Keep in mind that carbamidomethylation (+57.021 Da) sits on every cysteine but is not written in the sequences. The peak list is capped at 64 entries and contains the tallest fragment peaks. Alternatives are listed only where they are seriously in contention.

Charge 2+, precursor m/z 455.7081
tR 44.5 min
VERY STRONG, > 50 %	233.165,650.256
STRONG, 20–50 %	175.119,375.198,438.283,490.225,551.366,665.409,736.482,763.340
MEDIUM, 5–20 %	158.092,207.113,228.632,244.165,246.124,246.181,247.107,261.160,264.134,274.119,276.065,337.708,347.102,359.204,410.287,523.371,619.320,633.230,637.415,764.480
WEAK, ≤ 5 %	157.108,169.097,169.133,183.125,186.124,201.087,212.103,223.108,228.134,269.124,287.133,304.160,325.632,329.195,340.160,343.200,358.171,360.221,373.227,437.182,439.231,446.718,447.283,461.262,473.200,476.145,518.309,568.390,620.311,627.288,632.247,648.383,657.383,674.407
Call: FLCDAER
Est. probability: 99%
Also possible: none close
Modifications: only the fixed ones
Chemical formula: C38H59N11O13S
Calculated monoisotopic mass: 909.4015 Da
Precursor error: +0.2 ppm
Share of listed intensity explained: 50%
Cleavages seen: 6 of 6
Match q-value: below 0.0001
Source protein: Formate dehydrogenase, iron-sulfur subunit, putative (SPO1795, Q5LSH3)
Position in protein: 6-12
Taxon: Ruegeria pomeroyi
Measured neutral mass: 909.402 Da
Peak assignments: 650.26: y5, 233.17: a2, 375.20: y3, 175.12: y1, 490.23: y4, 763.34: y6, 633.23: y5-NH3, 347.10: internal-CDA, 261.16: b2, 276.07: internal-CD, 158.09: y1-NH3, 304.16: y2, 157.11: y1-H2O, 358.17: y3-NH3, 287.13: y2-NH3, 325.63: y5^2, 473.20: y4-NH3, 632.25: y5-H2O, 476.15: internal-CDAE, 201.09: internal-AE
Likely also present: RAPLLNVK, charge 2, m/z 455.80; its peaks: 246.18: y2, 438.28: b4, 551.37: b5, 665.41: b6, 764.48: b7

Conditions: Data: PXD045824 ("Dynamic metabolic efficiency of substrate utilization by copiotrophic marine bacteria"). Species listed for the study: Alteromonas macleodii and Ruegeria pomeroyi DSS-3. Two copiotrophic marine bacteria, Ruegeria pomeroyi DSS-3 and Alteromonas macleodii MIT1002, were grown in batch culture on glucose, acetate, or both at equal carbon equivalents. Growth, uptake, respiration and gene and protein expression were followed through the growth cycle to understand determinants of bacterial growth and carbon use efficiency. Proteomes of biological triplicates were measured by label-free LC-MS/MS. Recorded for this sample: strain: DSS-3; material: cells; medium: glucose + acetate. Cleaved with trypsin. The experiment used Orbitrap Fusion as its mass spectrometer.